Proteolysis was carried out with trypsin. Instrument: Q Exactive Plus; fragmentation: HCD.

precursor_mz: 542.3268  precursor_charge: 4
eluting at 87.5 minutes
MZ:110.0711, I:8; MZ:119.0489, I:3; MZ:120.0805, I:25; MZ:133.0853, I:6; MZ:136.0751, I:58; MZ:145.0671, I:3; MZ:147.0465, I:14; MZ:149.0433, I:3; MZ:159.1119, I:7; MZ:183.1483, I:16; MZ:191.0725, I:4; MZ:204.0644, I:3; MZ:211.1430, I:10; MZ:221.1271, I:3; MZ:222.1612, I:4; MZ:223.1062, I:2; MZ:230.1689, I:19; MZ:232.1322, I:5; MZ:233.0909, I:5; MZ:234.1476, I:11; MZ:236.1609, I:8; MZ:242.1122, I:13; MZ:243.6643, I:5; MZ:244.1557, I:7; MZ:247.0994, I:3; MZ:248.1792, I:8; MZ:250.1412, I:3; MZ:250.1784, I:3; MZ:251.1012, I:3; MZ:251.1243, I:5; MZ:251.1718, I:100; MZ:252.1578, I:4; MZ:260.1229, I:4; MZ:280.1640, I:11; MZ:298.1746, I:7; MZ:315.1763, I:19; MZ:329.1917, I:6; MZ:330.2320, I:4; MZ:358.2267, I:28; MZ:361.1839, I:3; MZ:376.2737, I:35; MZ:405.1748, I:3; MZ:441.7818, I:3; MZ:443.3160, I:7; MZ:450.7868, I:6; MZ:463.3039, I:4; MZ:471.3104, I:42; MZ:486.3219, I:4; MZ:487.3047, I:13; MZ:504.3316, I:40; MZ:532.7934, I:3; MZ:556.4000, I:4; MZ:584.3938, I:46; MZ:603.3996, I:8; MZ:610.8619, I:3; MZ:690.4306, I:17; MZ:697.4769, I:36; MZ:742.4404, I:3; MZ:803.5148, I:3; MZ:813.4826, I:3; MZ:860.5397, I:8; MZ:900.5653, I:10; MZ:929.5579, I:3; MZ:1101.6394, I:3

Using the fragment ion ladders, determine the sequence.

The precursor appears at m/z 542.3268 with charge 4+; its neutral mass is 2165.278 Da.

The y-ion series, read from the C-terminus, with a start of 19.018 (water plus a proton):
y1 376.2737: +357.2559 = K(+229.16)
y2 504.3316: +128.0579 = Q
y3 603.3996: +99.0680 = V
y4 690.4306: +87.0310 = S
y5 803.5148: +113.0842 = L/I
y6 900.5653: +97.0505 = P
What is left from the last y ion to MH+: 1265.72 = a gap (residues unknown)

The b ladder begins at 1.007 (a proton) and is read from the N-terminus:
b1 358.2267: +357.2194 = Q with the terminal +229.16
b2 471.3104: +113.0837 = L/I
b3 584.3938: +113.0834 = L/I
b4 697.4769: +113.0831 = L/I
b5 860.5397: +163.0628 = Y

Joining the ladders at b 860.5397 and y 900.5653: 406.19 = a gap (residues unknown)

These singly charged ions give only part of the sequence: [TMT6plex]-QLLLY[gap 406.19]PLSVQK[TMT6plex]. L = Leu or Ile.

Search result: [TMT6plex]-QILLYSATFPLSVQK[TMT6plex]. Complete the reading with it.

Gap 406.19 -> SATF (406.185)
The whole peptide comes to 2165.287 Da, against 2165.278 measured.

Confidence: confident
Peak assignments: 376.2737 y1, 504.3316 y2, 603.3996 y3, 690.4306 y4, 803.5148 y5, 900.5653 y6, 450.7868 y6(2+), 358.2267 b1, 471.3104 b2, 584.3938 b3, 697.4769 b4, 860.5397 b5, 486.3219 y2-18, 487.3047 y2-17, 244.1557 y2-17(2+), 441.7818 y6-18(2+), 929.5579 b6-18, 1101.6394 b8-18, 330.2320 a1, 443.3160 a2, 556.4000 a3, 183.1483 internal-PL-28, 211.1430 internal-PL, 223.1062 internal-YS-28, 233.0909 internal-YS-18, 242.1122 internal-SAT-18, 251.1012 internal-YS, 260.1229 internal-SAT, 280.1640 internal-PLS-18, 298.1746 internal-PLS, 120.0805 Imm-F, 136.0751 Imm-Y, 230.1689 intact tag